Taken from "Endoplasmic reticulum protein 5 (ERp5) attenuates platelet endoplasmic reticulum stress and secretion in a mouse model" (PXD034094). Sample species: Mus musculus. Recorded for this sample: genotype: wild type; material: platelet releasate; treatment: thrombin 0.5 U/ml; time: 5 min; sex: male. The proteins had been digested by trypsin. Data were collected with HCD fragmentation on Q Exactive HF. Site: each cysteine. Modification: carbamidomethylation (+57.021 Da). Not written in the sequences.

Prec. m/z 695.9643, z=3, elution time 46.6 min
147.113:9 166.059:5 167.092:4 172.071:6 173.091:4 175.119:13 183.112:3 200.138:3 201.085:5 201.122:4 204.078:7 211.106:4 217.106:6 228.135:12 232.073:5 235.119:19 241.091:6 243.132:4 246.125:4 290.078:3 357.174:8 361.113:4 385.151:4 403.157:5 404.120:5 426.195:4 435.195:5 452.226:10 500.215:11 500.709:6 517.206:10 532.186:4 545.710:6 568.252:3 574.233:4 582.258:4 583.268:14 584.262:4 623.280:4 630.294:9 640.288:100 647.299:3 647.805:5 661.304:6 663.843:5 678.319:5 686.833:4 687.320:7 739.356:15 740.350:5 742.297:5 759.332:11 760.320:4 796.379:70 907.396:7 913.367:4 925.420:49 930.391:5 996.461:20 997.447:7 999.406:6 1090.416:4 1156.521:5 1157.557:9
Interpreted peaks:
175.119: y1 +R
452.226: y3 +NY
583.268: y4 +M
640.288: y5 +G
739.356: y6 +V
796.379: y7 +G
925.420: y8 +E
996.461: y9 +A
228.135: b2 +LN
357.174: b3 +E
517.206: b4 +C
630.294: b5 +L
759.332: b6 +E
930.391: b8 +GN
1090.416: b9 +C
435.195: y3-NH3
907.396: y8-H2O
211.106: b2-NH3
742.297: b6-NH3
913.367: b8-NH3
200.138: a2
172.071: int. GN
173.091: int. AE-CO
201.085: int. AE
243.132: int. LE
290.078: int. EC
Best candidate: LNECLEGNCAEGVGMNYR - 0.99
Modified residues: only the fixed ones
Formula: C83H132N26O31S3
Calculated mass: 2084.8714 Da
Mass error: -0.2 ppm
Matched intensity: 66%
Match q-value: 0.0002
Organism: Bos taurus
Order taken from the database: L1-N2, G7-N8, N16-Y17